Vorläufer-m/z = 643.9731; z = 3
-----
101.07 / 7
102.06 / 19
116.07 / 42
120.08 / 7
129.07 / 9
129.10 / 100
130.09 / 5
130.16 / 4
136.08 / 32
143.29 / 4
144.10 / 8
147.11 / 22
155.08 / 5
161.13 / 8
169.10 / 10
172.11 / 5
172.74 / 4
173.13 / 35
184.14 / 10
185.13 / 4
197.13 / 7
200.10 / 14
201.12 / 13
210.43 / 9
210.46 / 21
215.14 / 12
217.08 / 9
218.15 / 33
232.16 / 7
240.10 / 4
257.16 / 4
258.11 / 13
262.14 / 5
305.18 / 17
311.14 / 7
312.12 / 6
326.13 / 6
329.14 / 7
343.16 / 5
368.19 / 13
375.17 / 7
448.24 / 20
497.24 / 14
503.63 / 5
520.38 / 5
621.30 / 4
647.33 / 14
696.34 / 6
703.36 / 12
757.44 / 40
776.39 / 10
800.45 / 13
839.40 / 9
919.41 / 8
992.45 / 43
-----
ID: QAEPAAQE[+14.0157]VSEEAQSE[+14.0157]AK (confidence 85%)
Mods: methylation on E8 and methylation on E16
Monoisotopic mass: 1928.8963 Da
Mass error: +0.6 ppm
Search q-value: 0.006
Protein match: Dihydrolipoyllysine-residue succinyltransferase component of 2-oxoglutarate dehydrogenase complex (odhB, P16263)
Organism: Bacillus subtilis
Precursor neutral mass: 1928.897 Da
Residues the ladder does not order: Q1-A2, P4-A5, A6-Q7, S10-E11, A13-Q14, S15-E16
Labelled peaks:
- y_1-18, 129.10
- y_9, 992.45
- y_2, 218.15
- y_1, 147.11
- y_4, 448.24
- imm E, 102.06
- y_6, 647.33
- b_5, 497.24
- b_2, 200.10
- y_2-17, 201.12
- int. PAAQ, 368.19
- y_7, 776.39
- b_8, 839.40
- a_1, 101.07
- b_3-18, 311.14
- b_3, 329.14
- b_7, 696.34
- b_3-17, 312.12
- a_2, 172.11
- int. AQE[+14.0157], 343.16
- y_1-17, 130.09

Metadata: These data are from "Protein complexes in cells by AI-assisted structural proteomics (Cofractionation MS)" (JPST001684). Sample origin: Bacillus subtilis subsp. subtilis str. 168. Experimental condition: strain: 168. Proteolysis was carried out with trypsin. Source instrument: Q Exactive.